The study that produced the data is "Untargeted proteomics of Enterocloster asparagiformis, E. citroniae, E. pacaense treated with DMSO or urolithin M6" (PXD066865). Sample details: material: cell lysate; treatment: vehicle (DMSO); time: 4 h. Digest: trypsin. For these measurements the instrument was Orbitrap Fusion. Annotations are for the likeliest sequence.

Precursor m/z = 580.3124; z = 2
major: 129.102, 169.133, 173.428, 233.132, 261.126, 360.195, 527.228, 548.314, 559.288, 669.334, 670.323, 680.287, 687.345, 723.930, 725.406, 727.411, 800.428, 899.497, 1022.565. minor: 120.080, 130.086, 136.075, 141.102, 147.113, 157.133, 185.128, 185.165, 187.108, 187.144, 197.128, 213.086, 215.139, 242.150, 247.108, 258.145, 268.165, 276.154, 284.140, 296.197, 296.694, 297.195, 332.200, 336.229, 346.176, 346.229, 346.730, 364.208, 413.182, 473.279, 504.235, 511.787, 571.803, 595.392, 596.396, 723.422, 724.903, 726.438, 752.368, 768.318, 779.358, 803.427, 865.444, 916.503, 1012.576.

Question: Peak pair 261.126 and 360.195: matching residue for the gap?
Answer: Observed difference: 99.069. Matching residue: valine (V). Residue mass: 99.068.

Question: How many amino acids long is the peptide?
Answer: A total of 9 residues.

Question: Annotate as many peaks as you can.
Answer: a2+ at 233.132; y7+ at 899.497; y4+ at 559.288; y6+ at 800.428; b3+ at 360.195; b2+ at 261.126; precursor-CH4SO++ at 548.314; y1-H2O+ at 129.102; y5-NH3+ at 670.323; y5+ at 687.345; y5-H2O+ at 669.334; y1+ at 147.113; b3-CH4SO+ at 296.197; internal PWE at 413.182; b2-CH4SO+ at 197.128; y2+ at 276.154; internal PW at 284.140; precursor-NH3++ at 571.803; y8+ at 1012.576; y1-NH3+ at 130.086; a3+ at 332.200; y2-H2O+ at 258.145; b4+ at 473.279; internal IQ at 242.150

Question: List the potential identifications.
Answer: M[+15.9949]IVIQPWEK
How sure: high